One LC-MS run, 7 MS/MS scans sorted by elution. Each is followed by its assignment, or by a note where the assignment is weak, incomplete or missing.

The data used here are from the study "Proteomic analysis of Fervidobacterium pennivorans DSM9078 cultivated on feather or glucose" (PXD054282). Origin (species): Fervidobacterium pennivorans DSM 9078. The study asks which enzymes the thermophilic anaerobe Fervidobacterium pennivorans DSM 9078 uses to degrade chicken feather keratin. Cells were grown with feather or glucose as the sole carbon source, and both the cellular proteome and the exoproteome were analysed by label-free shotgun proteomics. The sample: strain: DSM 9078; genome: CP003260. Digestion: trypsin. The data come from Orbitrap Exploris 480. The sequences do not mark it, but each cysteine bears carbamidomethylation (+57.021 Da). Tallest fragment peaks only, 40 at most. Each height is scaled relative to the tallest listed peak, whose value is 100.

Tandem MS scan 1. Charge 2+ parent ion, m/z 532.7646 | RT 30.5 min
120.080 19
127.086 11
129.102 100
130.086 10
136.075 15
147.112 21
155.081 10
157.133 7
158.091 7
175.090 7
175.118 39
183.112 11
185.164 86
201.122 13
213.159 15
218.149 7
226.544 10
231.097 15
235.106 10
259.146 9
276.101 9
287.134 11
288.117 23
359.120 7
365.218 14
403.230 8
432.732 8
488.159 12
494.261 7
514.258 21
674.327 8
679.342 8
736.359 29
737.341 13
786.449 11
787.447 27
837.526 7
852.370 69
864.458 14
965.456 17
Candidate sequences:
1. VIDNEEFAK 99%
Backbone bonds with an ion: 7 of 8
Source protein: Probable glycine dehydrogenase (decarboxylating) subunit 2 (gcvPB, H9UCE6)
Assigned peaks:
120.080	immonium F
129.102	y1-H2O
130.086	y1-NH3
147.112	y1
185.164	a2
201.122	y2-NH3
213.159	b2
218.149	y2
359.120	internal-DNE
365.218	y3
488.159	internal-DNEE
494.261	y4
737.341	y6
852.370	y7
965.456	y8

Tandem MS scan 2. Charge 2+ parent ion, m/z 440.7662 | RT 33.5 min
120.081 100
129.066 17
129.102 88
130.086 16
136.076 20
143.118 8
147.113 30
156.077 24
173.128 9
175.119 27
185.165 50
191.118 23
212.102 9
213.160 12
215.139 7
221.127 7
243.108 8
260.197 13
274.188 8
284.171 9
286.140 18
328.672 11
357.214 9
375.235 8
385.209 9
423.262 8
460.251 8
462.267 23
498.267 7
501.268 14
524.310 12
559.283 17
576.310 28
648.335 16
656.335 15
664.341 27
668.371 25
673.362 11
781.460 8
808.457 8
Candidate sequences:
1. VLGIDVKH 80%
2. something unlisted 20%
Assigned peaks:
156.077	y1
185.165	a2
213.160	b2
284.171	y2
498.267	y4
668.371	y6
781.460	y7

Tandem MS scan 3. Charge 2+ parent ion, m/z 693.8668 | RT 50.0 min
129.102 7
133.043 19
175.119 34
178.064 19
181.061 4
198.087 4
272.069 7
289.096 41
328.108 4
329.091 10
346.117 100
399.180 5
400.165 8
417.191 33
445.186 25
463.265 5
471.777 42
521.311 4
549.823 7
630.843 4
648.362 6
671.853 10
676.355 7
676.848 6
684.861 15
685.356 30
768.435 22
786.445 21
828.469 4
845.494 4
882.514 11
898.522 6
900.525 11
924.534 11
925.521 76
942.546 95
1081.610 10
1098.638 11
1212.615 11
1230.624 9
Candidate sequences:
1. CQGVPGTTAAIRR 90%
Backbone bonds with an ion: 5 of 12
Source protein: DUF3798 domain-containing protein (Ferpe_1690, H9UE05)
Assigned peaks:
133.043	a1
175.119	y1
272.069	b2-NH3
289.096	b2
328.108	b3-H2O
329.091	b3-NH3
346.117	b3
417.191	a4
445.186	b4
463.265	y9-NH3²⁺
471.777	y9²⁺
521.311	y10²⁺
549.823	y11²⁺
684.861	p-H2O²⁺
685.356	p-NH3²⁺
828.469	y8-NH3
845.494	y8
924.534	y9-H2O
925.521	y9-NH3
942.546	y9
1081.610	y11-NH3
1098.638	y11
1212.615	b12

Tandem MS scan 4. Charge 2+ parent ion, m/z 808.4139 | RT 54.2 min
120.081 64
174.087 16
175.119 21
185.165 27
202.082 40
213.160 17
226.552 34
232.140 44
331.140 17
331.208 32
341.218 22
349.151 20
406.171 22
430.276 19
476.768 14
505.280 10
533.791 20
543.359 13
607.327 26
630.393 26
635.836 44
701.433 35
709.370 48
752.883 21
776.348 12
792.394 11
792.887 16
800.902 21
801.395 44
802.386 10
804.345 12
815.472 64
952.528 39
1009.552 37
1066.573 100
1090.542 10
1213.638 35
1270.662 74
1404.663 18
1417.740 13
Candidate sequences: no reliable match

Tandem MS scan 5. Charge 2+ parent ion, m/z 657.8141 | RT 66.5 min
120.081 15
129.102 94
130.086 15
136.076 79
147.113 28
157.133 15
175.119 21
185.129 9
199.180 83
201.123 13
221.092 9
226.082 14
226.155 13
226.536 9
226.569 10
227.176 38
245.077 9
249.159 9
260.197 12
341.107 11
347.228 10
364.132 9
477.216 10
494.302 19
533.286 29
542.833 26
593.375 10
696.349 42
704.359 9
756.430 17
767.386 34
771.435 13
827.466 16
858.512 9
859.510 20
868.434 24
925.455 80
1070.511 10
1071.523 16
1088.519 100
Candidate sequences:
1. ENDEAYVFSIK 99%
Backbone bonds with an ion: 6 of 10
Source protein: Glycoside hydrolase family 13 (Ferpe_1722, H9UE35)
Assigned peaks:
120.081	immonium F
129.102	y1-H2O
130.086	y1-NH3
136.076	immonium Y
147.113	y1
226.082	b2-H2O
260.197	y2
341.107	b3-H2O
347.228	y3
494.302	y4
756.430	y6
827.466	y7

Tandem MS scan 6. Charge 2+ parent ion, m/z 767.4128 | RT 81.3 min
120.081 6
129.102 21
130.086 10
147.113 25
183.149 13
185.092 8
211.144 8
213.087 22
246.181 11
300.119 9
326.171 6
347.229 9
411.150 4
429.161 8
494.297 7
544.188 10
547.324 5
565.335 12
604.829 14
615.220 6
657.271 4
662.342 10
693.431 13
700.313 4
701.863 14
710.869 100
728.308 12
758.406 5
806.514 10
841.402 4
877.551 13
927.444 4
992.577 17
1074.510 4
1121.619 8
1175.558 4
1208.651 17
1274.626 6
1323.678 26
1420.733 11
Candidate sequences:
1. IPDSEDALKAFTVK 99%
Backbone bonds with an ion: 13 of 13
Source protein: ABC-type transport system, periplasmic component/surface lipoprotein (Ferpe_0004, H9U9H4)
Assigned peaks:
120.081	immonium F
129.102	y1-H2O
130.086	y1-NH3
147.113	y1
183.149	a2
185.092	internal-PD-CO
211.144	b2
213.087	internal-PD
246.181	y2
300.119	internal-PDS
326.171	b3
347.229	y3
429.161	internal-PDSE
494.297	y4
544.188	internal-PDSED
547.324	y5-H2O
565.335	y5
604.829	y11²⁺
657.271	b6
662.342	y12²⁺
693.431	y6
700.313	a7
701.863	y13-H2O²⁺
710.869	y13²⁺
728.308	b7
758.406	p-H2O²⁺
806.514	y7
877.551	y8
992.577	y9
1121.619	y10
1208.651	y11
1323.678	y12
1420.733	y13

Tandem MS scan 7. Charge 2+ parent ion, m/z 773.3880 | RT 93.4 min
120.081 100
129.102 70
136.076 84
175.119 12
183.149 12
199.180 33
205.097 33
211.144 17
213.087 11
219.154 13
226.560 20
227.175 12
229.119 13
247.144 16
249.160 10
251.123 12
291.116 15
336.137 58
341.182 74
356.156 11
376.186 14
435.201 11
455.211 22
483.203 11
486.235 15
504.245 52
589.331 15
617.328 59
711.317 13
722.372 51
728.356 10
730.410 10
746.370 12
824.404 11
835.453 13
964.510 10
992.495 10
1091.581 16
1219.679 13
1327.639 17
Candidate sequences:
1. FGMFVEIPDKYIS 99%
Backbone bonds with an ion: 6 of 12
Source protein: Ribonuclease R (rnr, H9UB40)
Assigned peaks:
120.081	immonium F
136.076	immonium Y
205.097	b2
336.137	b3
341.182	internal-PDK
376.186	internal-FVE
455.211	a4
483.203	b4
504.245	internal-PDKY
617.328	internal-PDKYI
711.317	b6
722.372	y6
824.404	b7
835.453	y7
1327.639	b11